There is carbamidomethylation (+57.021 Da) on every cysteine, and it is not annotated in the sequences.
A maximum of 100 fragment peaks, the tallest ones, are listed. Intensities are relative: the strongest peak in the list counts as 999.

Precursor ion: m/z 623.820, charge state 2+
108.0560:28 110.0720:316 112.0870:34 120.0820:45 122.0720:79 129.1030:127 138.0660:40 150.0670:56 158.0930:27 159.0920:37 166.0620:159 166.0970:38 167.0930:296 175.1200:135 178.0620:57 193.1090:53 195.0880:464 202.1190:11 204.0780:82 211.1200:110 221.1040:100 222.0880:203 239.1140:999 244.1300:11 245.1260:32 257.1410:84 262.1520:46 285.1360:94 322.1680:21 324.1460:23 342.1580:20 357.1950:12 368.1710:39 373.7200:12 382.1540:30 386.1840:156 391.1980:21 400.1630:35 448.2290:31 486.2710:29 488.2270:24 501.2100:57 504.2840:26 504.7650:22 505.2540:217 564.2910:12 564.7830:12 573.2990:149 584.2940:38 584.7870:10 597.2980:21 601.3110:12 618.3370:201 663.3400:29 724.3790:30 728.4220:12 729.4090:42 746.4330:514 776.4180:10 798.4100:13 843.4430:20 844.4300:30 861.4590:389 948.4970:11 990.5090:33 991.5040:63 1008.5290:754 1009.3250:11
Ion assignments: 175.1200 -> y(1); 262.1520 -> y(2); 448.2290 -> y(3); 505.2540 -> y(4); 618.3370 -> y(5); 746.4330 -> y(6); 373.7200 -> y(6)++; 861.4590 -> y(7); 1008.5290 -> y(8); 504.7650 -> y(8)++; 573.2990 -> y(9)++; 239.1140 -> b(2); 386.1840 -> b(3); 501.2100 -> b(4); 158.0930 -> y(1)-NH3; 245.1260 -> y(2)-NH3; 488.2270 -> y(4)-NH3; 601.3110 -> y(5)-NH3; 728.4220 -> y(6)-H2O; 729.4090 -> y(6)-NH3; 843.4430 -> y(7)-H2O; 844.4300 -> y(7)-NH3; 990.5090 -> y(8)-H2O; 991.5040 -> y(8)-NH3; 564.2910 -> y(9)-H2O++; 564.7830 -> y(9)-NH3++; 221.1040 -> b(2)-H2O; 368.1710 -> b(3)-H2O; 724.3790 -> b(6)-H2O; 211.1200 -> a(2); 244.1300 -> int DK; 257.1410 -> int HF-CO; 285.1360 -> int HF; 357.1950 -> int LGW; 391.1980 -> int FDK; 400.1630 -> int HFD; 504.2840 -> int FDKL; 110.0720 -> imm H; 112.0870 -> imm R-NH3; 120.0820 -> imm F; 159.0920 -> imm W
Shortlist:
#1 THFDKLGWSR	99%
PTMs: none
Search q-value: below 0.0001
Species: Neurospora crassa
Stretches of unproven order: none

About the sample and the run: The sample originates from Neurospora crassa. Recorded for this sample: strain: FGSC 2489; genotype: wild type; medium: Vogel's salts, pre-grown on 2% sucrose; treatment: D-xylose; dose: 2 mM; time: 2 minute. The peptides result from digestion with trypsin. What were the spectra measured on? Q Exactive.